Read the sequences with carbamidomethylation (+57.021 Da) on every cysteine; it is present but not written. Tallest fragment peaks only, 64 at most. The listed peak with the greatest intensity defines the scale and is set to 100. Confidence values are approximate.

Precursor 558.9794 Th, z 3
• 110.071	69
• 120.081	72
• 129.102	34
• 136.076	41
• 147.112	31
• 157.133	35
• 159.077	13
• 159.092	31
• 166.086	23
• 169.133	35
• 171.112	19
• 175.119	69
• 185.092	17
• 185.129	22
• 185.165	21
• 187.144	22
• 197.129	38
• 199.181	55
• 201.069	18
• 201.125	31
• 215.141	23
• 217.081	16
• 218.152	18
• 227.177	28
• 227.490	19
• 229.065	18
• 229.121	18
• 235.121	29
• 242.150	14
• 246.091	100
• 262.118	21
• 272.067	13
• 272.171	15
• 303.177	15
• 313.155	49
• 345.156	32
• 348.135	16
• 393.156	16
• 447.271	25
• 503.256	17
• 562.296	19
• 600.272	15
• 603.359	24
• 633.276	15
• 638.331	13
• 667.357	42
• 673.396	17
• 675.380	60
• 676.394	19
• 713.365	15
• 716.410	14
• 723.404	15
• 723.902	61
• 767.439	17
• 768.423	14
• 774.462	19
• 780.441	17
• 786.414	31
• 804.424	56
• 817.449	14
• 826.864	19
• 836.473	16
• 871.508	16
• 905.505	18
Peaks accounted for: H immonium 110.071, y6 675.380, b7 804.424, y1-H2O 129.102, LCA internal 345.156, b7-H2O 786.414, y1 147.112, y2-NH3 201.125, b2 235.121, b4 447.271, y7 774.462, y5 562.296, y2 218.152, y8 871.508
Possible peptides:
#1 HPVLLEDPVLCAIAK | 99%
Chemical formula: C76H127N19O21S | Share of listed intensity explained: 27% | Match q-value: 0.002 | Peptide ends: one end was not made by the enzyme | Order not fixed by the main ion series: H1-P2, V3-L4, L5-D7, C11-I13

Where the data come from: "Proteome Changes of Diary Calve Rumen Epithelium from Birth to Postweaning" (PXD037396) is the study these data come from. The sample is from Bos taurus. Conditions of this sample: strain: Holstein; material: rumen epithelium. For digestion, trypsin was used. Instrument: Q Exactive HF (fragmentation by HCD).